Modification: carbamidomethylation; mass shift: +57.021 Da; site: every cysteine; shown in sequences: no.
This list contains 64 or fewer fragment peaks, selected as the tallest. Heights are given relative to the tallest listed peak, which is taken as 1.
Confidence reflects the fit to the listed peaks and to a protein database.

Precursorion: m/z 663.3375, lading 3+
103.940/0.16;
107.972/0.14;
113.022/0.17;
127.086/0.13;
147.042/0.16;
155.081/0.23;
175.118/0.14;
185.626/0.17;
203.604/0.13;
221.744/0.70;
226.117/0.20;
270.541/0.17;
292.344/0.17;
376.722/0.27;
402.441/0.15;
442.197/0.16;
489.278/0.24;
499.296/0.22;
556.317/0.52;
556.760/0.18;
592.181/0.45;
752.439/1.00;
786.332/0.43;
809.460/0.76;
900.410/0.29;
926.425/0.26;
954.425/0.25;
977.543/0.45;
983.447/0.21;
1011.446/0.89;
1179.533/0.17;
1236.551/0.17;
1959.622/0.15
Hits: no peptide assigned

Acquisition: Sample origin: Homo sapiens. The sample: material: ancient dental calculus. The digesting enzyme was trypsin.